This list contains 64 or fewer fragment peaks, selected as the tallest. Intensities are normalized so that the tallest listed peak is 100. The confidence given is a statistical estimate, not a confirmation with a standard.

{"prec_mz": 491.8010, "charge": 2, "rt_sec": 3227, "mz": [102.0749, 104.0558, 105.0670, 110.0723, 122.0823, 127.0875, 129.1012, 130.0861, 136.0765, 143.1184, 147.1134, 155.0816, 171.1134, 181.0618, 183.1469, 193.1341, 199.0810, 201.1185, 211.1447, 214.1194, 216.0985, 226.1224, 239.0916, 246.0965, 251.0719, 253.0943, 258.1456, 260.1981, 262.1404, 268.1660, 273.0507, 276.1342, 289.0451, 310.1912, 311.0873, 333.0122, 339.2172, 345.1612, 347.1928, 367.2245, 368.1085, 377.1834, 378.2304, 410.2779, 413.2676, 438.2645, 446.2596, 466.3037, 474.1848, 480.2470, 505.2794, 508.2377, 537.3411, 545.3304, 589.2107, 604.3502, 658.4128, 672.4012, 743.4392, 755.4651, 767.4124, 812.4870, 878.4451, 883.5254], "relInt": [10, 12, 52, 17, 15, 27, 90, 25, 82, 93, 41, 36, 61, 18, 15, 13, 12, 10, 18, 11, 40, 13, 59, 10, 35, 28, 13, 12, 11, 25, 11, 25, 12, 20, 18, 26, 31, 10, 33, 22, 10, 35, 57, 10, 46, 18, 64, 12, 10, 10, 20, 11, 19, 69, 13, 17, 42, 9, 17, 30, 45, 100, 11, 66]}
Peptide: VAGPLVVAEK - confident
Modifications: none; Elemental formula: C45H79N11O13; Calculated mass: 981.5859 Da; Precursor error: +1.6 ppm; Intensity explained: 46%; Bond coverage: 8 of 9; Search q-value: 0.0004; Order taken from the database: A8-E9
Peak identities:
* 147.1134 = y1
* 347.1928 = y3
* 446.2596 = y4
* 545.3304 = y5
* 658.4128 = y6
* 755.4651 = y7
* 378.2304 = y7(2+)
* 812.4870 = y8
* 883.5254 = y9
* 171.1134 = b2
* 438.2645 = b5
* 537.3411 = b6
* 129.1012 = y1-18
* 130.0861 = y1-17
* 258.1456 = y2-18
* 143.1184 = a2
* 410.2779 = a5
* 268.1660 = int. GPL

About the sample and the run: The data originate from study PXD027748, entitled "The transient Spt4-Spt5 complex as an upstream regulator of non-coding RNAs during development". In terms of species, the sample is from Paramecium tetraurelia. Conditions of this sample: material: whole-cell extract; time: beginning of sexual cycle (meiosis); medium: WGP medium, then starved; extract: anti-FLAG immunoprecipitate. Proteins were cut into peptides with trypsin. Spectrometer: Q Exactive.